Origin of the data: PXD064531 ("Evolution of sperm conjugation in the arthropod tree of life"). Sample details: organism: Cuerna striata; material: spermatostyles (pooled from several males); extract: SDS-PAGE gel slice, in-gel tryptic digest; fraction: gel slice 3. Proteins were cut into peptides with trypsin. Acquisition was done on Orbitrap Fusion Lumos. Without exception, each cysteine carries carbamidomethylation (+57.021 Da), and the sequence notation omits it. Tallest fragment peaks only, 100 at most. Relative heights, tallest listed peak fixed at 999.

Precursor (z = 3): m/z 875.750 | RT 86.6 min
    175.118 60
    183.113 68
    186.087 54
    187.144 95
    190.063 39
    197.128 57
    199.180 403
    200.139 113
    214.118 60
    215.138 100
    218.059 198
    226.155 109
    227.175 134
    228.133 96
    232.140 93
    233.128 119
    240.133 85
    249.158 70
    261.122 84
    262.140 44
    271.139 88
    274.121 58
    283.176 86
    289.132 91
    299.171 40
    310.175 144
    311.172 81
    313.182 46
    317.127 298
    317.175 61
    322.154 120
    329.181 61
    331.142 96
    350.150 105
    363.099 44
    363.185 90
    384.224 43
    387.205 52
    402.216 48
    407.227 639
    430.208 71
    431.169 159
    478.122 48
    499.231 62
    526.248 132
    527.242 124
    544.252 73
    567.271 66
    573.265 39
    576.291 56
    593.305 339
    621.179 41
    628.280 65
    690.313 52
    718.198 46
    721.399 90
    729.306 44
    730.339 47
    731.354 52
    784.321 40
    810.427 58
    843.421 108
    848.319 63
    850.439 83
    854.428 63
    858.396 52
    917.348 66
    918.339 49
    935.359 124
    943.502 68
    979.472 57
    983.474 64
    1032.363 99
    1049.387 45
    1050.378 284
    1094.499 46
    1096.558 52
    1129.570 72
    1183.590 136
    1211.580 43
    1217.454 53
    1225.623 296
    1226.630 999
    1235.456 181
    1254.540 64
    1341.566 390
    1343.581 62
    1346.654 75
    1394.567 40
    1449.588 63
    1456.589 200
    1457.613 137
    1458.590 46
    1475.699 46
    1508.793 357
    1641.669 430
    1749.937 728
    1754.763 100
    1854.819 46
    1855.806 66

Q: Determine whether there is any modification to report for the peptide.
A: Yes (deamidation on N12).

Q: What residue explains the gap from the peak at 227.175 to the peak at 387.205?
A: The interval measures 160.030 and matches cysteine (C) with carbamidomethylation, residue mass 160.031.

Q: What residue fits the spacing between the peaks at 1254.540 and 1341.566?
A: Measured gap 87.026 versus residue mass 87.032: a match to serine (S).

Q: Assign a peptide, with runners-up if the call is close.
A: ILCGVNITLGQN[Deamidated]SCDEEKWPYK
Match confidence: 98%
Competing matches: none close

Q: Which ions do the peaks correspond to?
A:
y3 407.227
y13 1641.669
a2 199.180
y10 1341.566
y4 593.305
CGV internal 317.127
y11 1456.589
CGVN internal 431.169
y2 310.175
b2 227.175
y14 1754.763
LCG internal 331.142
y5 721.399
GVN internal 271.139
y6 850.439
NIT-H2O internal 311.172
LCGV internal 430.208
y15 1855.806
y9 1254.540
b8-NH3 854.428
NIT internal 329.181
y7 979.472
b3 387.205
N[Deamidated]SCD internal 478.122
y8 1094.499
GVNI internal 384.224
LGQ internal 299.171
y12-NH3²⁺ 784.321
EEKW internal 573.265